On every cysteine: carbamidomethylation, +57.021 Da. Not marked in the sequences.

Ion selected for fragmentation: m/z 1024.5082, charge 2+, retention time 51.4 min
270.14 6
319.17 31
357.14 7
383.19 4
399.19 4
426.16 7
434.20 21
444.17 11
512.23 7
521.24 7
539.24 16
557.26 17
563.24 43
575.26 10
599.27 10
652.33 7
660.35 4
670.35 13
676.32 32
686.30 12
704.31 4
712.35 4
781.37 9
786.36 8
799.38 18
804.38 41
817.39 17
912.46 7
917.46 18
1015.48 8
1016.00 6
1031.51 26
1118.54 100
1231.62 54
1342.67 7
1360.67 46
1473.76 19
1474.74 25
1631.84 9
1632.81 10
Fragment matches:
* 270.14 = b3-H2O
* 319.17 = y3
* 399.19 = b4-H2O
* 434.20 = y4
* 557.26 = b6-H2O
* 563.24 = y5
* 575.26 = b6
* 670.35 = b7-H2O
* 676.32 = y6
* 786.36 = y7-H2O
* 799.38 = b8-H2O
* 804.38 = y7
* 817.39 = b8
* 912.46 = b9-H2O
* 917.46 = y8
* 1016.00 = prec-NH3^2+
* 1031.51 = y9
* 1118.54 = y10
* 1231.62 = y11
* 1342.67 = y12-H2O
* 1360.67 = y12
* 1473.76 = y13
* 1631.84 = y15
Sequence: LSSEGTLEISNIQIEDSGR
Reliability: very high, 99%
Chemical formula: C84H142N24O35
Theoretical neutral mass: 2047.0069 Da
Precursor error: -2.5 ppm
Intensity explained: 78%
Measured neutral mass: 2047.002 Da
Order taken from the database: L1-E4, G5-T6, S17-R19

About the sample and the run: The sample analysed here came from Homo sapiens. The proteins were cleaved with trypsin. Fragmentation | HCD.